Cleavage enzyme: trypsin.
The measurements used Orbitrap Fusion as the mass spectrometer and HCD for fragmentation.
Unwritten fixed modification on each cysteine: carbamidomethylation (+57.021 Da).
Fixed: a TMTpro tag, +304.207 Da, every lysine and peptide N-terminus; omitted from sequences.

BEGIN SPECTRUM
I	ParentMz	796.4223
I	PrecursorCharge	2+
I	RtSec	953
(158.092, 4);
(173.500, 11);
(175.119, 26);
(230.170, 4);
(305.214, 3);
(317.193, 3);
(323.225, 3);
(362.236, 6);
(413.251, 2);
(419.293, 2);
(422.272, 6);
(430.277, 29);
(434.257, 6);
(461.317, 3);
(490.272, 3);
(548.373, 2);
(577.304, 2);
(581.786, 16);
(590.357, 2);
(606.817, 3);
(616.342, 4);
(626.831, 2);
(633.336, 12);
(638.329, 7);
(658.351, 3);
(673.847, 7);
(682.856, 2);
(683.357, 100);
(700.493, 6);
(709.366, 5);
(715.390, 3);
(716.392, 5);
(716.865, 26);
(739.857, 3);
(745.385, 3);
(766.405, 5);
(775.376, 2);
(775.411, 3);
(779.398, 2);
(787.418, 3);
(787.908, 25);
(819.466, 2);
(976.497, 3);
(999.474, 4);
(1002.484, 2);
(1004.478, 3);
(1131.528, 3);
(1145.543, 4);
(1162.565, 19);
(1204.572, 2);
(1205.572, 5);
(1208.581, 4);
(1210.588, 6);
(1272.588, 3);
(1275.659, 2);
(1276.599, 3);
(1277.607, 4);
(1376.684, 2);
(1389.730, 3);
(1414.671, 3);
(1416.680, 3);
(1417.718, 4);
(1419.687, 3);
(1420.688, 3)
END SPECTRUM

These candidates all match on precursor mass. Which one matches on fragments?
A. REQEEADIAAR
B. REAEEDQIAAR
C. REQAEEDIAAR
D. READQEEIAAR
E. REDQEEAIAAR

Choose A, REQEEADIAAR. How many b and y ions does each candidate match? 17 for A, 14 for B, 14 for C, 14 for D and 14 for E.

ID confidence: very strong
Annotation:
- y1-NH3, 158.092
- y1, 175.119
- intact tag, 305.214
- y3, 317.193
- y4-NH3, 413.251
- y4, 430.277
- b1, 461.317
- b7 2+, 581.786
- b2, 590.357
- y6, 616.342
- b8 2+, 638.329
- b9 2+, 673.847
- b10 2+, 709.366
- y7, 745.385
- parent-H2O 2+, 787.418
- parent-NH3 2+, 787.908
- b5, 976.497
- y9, 1002.484
- y10, 1131.528
- b7-NH3, 1145.543
- b7, 1162.565
- b8, 1275.659
- a10, 1389.730
- b10, 1417.718